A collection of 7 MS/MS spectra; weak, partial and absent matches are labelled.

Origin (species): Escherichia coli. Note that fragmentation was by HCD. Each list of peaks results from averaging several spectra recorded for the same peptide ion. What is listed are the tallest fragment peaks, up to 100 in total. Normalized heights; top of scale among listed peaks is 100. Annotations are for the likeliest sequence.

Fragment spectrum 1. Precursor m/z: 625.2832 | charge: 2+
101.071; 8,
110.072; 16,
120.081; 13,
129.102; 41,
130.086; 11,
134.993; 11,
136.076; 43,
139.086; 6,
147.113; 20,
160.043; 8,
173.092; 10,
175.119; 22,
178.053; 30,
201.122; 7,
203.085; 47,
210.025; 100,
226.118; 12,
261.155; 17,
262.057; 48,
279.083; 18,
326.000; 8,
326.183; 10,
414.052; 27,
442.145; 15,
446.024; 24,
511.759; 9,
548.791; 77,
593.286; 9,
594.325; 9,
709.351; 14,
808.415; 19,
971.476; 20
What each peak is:
| m/z | ion |
|---|---|
| 147.113 | y1 |
| 261.155 | y2 |
| 594.325 | y5 |
| 709.351 | y6 |
| 808.415 | y7 |
| 971.476 | y8 |
| 279.083 | b2 |
| 442.145 | b3 |
| 129.102 | y1-H2O |
| 130.086 | y1-NH3 |
| 593.286 | precursor-CH4SO^2+ |
| 136.076 | immonium Y |
Rank 1: MM(+15.99)YVDAYVNK, probability 0.75; or M(+15.99)MYVDAYVNK, probability 0.20
Same sequence; the site is what is uncertain.

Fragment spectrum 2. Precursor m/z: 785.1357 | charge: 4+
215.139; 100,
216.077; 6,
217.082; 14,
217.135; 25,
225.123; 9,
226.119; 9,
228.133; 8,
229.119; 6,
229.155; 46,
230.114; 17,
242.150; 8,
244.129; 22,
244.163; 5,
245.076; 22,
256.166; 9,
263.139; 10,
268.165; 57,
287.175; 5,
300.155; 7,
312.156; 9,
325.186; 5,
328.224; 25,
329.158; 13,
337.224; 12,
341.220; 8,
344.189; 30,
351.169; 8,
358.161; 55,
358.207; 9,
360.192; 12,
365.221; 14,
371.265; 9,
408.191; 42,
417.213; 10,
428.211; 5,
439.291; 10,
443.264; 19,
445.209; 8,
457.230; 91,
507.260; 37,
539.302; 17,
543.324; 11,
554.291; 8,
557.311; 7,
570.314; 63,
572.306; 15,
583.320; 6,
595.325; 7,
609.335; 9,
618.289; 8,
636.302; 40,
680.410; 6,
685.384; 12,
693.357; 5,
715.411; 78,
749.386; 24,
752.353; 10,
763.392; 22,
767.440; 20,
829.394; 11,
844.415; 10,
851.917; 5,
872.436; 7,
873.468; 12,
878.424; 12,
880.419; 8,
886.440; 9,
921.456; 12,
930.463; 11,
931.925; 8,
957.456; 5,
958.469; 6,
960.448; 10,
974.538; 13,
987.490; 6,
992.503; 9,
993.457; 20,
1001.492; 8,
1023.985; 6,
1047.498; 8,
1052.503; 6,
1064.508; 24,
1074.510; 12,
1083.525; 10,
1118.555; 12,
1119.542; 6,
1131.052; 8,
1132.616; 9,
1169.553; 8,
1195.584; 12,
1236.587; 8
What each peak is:
| m/z | ion |
|---|---|
| 351.169 | y3 |
| 408.191 | y4 |
| 507.260 | y5 |
| 636.302 | y6 |
| 749.386 | y7 |
| 878.424 | y8 |
| 993.457 | y9 |
| 1064.508 | y10 |
| 1236.587 | y12 |
| 215.139 | b2 |
| 287.175 | y3-CH4SO |
| 344.189 | y4-CH4SO |
| 443.264 | y5-CH4SO |
| 572.306 | y6-CH4SO |
| 618.289 | y6-H2O |
| 685.384 | y7-CH4SO |
| 1074.510 | y20-NH3^2+ |
| 268.165 | b3-H2O |
| 226.119 | internal ATA-H2O |
| 244.129 | internal ATA |
| 358.161 | internal DEL |
Rank 1: LTAITDWTAENVHHAIQATADELEVGM(+15.99)GK, probability 0.90
Bonds covered: 10 of 28

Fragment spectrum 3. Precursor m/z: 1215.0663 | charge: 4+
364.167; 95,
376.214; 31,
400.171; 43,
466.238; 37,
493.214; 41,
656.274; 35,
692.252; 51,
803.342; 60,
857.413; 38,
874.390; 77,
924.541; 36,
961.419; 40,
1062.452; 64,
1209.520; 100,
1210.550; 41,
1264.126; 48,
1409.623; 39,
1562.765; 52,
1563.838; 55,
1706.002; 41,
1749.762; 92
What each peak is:
| m/z | ion |
|---|---|
| 364.167 | y3 |
| 493.214 | y4 |
| 656.274 | y5 |
| 803.342 | y6 |
| 874.390 | y7 |
| 961.419 | y8 |
| 1062.452 | y9 |
| 1209.520 | y10 |
| 1409.623 | y12 |
| 1749.762 | y16 |
| 1210.550 | precursor-H2O^4+ |
Rank 1: LVIDDGVN(+0.98)FVNQTSQTFDVIISDC(+57.02)TDPIGPGESLFTSAFYEGC(+57.02)K, probability 0.30; or LVIDDGVNFVN(+0.98)QTSQTFDVIISDC(+57.02)TDPIGPGESLFTSAFYEGC(+57.02)K, probability 0.30
Same sequence; the site is what is uncertain.

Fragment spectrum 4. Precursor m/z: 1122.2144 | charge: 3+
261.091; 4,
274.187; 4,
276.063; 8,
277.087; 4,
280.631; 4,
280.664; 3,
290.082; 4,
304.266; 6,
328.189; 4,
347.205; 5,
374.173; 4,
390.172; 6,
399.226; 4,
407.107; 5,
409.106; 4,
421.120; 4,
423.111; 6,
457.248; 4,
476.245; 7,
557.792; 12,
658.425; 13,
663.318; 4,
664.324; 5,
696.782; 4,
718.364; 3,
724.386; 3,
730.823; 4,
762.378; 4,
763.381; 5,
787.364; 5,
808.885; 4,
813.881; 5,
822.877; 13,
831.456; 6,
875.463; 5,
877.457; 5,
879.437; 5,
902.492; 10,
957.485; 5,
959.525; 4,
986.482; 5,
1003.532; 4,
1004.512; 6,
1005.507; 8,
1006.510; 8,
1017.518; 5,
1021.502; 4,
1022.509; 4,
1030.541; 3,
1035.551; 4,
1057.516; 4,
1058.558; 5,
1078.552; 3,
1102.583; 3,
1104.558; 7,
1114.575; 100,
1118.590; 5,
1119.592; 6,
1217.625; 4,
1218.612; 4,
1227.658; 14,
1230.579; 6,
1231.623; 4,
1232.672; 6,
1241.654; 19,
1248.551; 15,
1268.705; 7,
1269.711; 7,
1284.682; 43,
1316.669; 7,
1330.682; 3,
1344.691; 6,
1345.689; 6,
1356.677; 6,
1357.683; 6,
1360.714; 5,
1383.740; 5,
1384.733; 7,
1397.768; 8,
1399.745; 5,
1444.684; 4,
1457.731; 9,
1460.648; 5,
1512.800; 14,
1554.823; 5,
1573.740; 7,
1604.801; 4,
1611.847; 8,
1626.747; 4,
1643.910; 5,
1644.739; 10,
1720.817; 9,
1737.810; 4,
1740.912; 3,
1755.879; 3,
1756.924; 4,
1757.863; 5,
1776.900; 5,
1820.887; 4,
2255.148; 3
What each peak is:
| m/z | ion |
|---|---|
| 347.205 | y3 |
| 718.364 | y6 |
| 831.456 | y7 |
| 959.525 | y8 |
| 1030.541 | y9 |
| 1241.654 | y11 |
| 1356.677 | y12 |
| 1457.731 | y13 |
| 1756.924 | y16 |
| 1284.682 | b11-NH3 |
| 1384.733 | b12-CH4SO |
| 1357.683 | y12 isotope |
Rank 1: LLLDLFN(+0.98)TQIEM(+15.99)C(+57.02)DALTDPNAQLEELATR, probability 0.90
Bonds covered: 9 of 28

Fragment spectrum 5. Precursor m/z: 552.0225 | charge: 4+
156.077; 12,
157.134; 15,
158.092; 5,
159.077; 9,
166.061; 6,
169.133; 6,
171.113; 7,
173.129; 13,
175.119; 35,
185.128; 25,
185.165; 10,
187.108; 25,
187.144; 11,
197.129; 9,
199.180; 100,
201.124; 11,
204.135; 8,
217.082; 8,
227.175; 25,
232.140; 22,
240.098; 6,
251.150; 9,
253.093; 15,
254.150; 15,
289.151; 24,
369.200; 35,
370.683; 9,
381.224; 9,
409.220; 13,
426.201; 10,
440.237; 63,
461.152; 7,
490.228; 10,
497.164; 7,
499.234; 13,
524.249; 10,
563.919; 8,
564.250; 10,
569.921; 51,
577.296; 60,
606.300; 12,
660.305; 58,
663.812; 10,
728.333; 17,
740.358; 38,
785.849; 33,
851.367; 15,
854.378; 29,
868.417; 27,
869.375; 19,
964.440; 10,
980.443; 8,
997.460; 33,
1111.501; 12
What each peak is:
| m/z | ion |
|---|---|
| 175.119 | y1 |
| 232.140 | y2 |
| 369.200 | y3 |
| 440.237 | y4 |
| 577.296 | y5 |
| 289.151 | y5^2+ |
| 740.358 | y6 |
| 370.683 | y6^2+ |
| 868.417 | y7 |
| 997.460 | y8 |
| 499.234 | y8^2+ |
| 606.300 | y10^2+ |
| 663.812 | y11^2+ |
| 728.333 | y12^2+ |
| 785.849 | y13^2+ |
| 854.378 | y14^2+ |
| 569.921 | y14^3+ |
| 660.305 | y17^3+ |
| 227.175 | b2 |
| 158.092 | y1-NH3 |
| 426.201 | y7-NH3^2+ |
| 980.443 | y8-NH3 |
| 490.228 | y8-H2O^2+ |
| 199.180 | a2 |
| 159.077 | internal TG |
| 171.113 | internal GI |
| 217.082 | internal DT |
| 251.150 | internal IH |
| 253.093 | internal HN(+0.98) |
| 409.220 | internal TGIH |
| 461.152 | internal N(+0.98)EDT |
| 497.164 | internal HN(+0.98)ED |
Rank 1: LLTGIHN(+0.98)EDTIEQYHAHGR, probability 0.99
Bonds covered: 14 of 18

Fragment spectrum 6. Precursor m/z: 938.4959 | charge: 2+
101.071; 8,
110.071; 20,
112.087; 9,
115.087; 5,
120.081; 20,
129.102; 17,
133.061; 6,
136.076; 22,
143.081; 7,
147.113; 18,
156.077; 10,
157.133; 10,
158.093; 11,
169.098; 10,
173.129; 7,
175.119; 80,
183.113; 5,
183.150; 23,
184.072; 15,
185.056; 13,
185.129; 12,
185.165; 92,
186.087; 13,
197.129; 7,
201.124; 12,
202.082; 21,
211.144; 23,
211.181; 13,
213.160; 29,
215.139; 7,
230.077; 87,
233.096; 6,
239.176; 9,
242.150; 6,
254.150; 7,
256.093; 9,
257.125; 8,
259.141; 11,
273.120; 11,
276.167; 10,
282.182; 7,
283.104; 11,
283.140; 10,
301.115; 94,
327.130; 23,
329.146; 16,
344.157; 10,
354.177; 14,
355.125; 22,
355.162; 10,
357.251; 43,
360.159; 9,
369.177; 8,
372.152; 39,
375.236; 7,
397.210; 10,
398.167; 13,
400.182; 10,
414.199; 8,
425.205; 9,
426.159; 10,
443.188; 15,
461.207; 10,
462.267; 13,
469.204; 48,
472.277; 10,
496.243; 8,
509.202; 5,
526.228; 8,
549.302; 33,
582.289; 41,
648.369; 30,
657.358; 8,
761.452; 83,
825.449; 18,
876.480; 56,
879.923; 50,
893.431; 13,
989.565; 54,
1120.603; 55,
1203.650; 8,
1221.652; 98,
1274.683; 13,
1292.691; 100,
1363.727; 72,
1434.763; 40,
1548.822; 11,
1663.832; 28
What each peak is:
| m/z | ion |
|---|---|
| 175.119 | y1 |
| 276.167 | y2 |
| 375.236 | y3 |
| 462.267 | y4 |
| 549.302 | y5 |
| 648.369 | y6 |
| 761.452 | y7 |
| 876.480 | y8 |
| 989.565 | y9 |
| 1120.603 | y10 |
| 1221.652 | y11 |
| 1292.691 | y12 |
| 1363.727 | y13 |
| 1434.763 | y14 |
| 1663.832 | y16 |
| 213.160 | b2 |
| 158.093 | y1-NH3 |
| 259.141 | y2-NH3 |
| 1203.650 | y11-H2O |
| 1274.683 | y12-H2O |
| 425.205 | b4-NH3 |
| 496.243 | b5-NH3 |
| 185.165 | a2 |
| 115.087 | internal AA-CO |
| 143.081 | internal AA |
| 173.129 | internal VT-CO |
| 183.113 | internal VT-H2O |
| 186.087 | internal NA |
| 201.124 | internal VT |
| 202.082 | internal N(+0.98)N-CO |
| 230.077 | internal N(+0.98)N |
| 233.096 | internal TM |
| 257.125 | internal NAA |
| 301.115 | internal N(+0.98)NA |
| 329.146 | internal VN(+0.98)N |
| 360.159 | internal MID |
| 372.152 | internal N(+0.98)NAA |
| 400.182 | internal VN(+0.98)NA |
| 461.207 | internal TMID |
| 112.087 | immonium R-NH3 |
Rank 1: LVN(+0.98)NAAATMIDIVSSVTR, probability 0.75; or LVNN(+0.98)AAATMIDIVSSVTR, probability 0.20
Same sequence; the site is what is uncertain.

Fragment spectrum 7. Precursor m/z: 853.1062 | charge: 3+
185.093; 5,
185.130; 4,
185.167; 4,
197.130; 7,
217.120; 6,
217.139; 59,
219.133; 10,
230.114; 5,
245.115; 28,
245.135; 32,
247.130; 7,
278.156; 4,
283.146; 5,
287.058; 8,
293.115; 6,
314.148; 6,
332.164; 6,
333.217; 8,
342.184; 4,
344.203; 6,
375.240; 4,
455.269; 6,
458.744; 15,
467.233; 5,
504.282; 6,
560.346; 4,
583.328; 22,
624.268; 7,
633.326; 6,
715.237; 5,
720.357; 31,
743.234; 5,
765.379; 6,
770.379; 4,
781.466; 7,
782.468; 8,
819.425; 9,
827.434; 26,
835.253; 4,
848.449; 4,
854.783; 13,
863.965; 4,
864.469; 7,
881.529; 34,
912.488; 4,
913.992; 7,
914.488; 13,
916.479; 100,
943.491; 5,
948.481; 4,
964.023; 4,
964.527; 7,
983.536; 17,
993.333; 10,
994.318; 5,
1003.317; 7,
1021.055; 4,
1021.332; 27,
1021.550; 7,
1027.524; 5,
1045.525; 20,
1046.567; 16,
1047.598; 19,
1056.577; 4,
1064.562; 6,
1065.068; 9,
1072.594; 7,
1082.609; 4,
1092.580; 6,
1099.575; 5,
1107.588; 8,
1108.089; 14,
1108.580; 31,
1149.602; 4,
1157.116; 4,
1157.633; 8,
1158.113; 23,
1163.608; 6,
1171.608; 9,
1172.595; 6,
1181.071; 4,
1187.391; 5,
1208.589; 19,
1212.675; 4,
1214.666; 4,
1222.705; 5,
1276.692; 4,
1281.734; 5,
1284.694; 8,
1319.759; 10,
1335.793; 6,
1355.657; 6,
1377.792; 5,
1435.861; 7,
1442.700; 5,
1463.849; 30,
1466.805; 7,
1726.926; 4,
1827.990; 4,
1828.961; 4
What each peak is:
| m/z | ion |
|---|---|
| 333.217 | y3 |
| 1047.598 | y9 |
| 1319.759 | y12 |
| 1466.805 | y13 |
| 913.992 | y16^2+ |
| 1107.588 | y20^2+ |
| 1157.116 | y21^2+ |
| 245.135 | b2 |
| 344.203 | b3 |
| 819.425 | y7-H2O |
| 1157.633 | y10-H2O |
| 217.139 | a2 |
| 914.488 | y16^2+ isotope |
| 1108.089 | y20^2+ isotope |
| 1108.580 | y20^2+ 2nd isotope |
Rank 1: MLVSSNVTMQFGSKPLFEN(+0.98)ISVK, probability 0.90
Bonds covered: 7 of 22